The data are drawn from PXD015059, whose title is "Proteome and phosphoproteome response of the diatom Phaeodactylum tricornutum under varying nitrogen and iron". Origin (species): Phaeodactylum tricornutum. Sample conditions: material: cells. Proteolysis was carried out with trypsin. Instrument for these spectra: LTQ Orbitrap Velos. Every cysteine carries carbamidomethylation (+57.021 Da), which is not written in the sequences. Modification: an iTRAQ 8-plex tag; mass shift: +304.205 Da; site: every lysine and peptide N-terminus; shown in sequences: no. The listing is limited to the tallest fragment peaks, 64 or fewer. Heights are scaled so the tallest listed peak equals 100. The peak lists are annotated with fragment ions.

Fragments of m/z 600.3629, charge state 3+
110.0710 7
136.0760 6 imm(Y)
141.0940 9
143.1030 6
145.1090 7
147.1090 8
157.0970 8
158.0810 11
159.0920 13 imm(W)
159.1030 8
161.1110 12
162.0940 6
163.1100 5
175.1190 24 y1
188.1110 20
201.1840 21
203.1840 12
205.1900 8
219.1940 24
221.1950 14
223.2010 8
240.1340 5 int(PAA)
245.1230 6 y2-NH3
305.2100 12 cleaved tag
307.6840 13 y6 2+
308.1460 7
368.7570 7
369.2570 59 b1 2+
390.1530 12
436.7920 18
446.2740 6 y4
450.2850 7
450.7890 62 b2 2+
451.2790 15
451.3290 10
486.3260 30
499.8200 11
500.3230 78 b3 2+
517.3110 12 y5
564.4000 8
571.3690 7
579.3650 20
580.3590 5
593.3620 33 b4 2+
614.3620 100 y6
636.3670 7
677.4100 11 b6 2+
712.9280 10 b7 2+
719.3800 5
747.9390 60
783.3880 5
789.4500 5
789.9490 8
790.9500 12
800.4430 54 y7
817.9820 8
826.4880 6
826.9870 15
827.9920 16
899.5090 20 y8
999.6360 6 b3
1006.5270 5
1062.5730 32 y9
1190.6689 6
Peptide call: KYVWPAALSR
Match probability: 99%
Other possibilities: none found
Modifications: only the fixed ones | Calculated monoisotopic mass: 1798.0715 Da | Precursor error: -2.6 ppm | Explained intensity: 52% | Taxon: Phaeodactylum tricornutum | Neutral mass: 1798.067 Da | Order taken from the database: L8-S9